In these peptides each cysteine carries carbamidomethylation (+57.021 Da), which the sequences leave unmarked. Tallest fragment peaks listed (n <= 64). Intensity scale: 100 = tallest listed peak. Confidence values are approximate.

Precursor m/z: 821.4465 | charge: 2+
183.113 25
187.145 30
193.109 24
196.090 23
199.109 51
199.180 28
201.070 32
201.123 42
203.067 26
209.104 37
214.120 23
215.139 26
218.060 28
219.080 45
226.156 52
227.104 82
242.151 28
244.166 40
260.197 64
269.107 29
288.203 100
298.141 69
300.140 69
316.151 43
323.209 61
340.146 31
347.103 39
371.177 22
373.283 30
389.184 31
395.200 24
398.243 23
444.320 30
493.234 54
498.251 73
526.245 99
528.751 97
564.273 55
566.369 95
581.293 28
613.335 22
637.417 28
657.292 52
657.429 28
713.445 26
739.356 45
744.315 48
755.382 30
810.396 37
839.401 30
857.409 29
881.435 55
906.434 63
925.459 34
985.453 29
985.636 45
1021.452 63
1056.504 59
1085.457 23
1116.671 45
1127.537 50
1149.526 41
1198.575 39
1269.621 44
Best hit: MSVAHMSLQAAAALLK
Match probability: 0.99
Molecular formula: C71H124N20O20S2; Share of listed intensity explained: 42%; Backbone bonds with an ion: 12 of 15; Protein: Inactive rhomboid protein 2 (RHBDF2, Q6PJF5); Neutral mass: 1640.878 Da; Order not fixed by the main ion series: M1-S2, V3-A4, L15-K16
Ion assignments: 526.245 [b5], 528.751 [b10++], 498.251 [a5], 300.140 [b3-H2O], 260.197 [y2], 1056.504 [b10], 564.273 [b11++], 493.234 [b9++], 657.292 [b6], 1127.537 [b11], 744.315 [b7], 219.080 [b2], 1269.621 [b13], 1198.575 [b12], 201.070 [b2-H2O], 389.184 [b4], 340.146 [int(AHM)], 839.401 [b8-H2O], 373.283 [y3], 444.320 [y4], 857.409 [b8], 985.453 [b9], 657.429 [y7], 214.120 [int(AAA)], 371.177 [b4-H2O]

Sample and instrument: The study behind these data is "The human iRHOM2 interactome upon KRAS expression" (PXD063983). Species sampled: Homo sapiens. Sample details: material: cells (anti-HA immunoprecipitate); genotype: HA-iRhom2 wild type; treatment: KRAS G12V expression; medium: DMEM high glucose with 10% FBS; extract: anti-HA pull-down, on-bead tryptic digest. The peptides result from digestion with trypsin. Spectra were acquired by HCD fragmentation; the instrument was Q Exactive.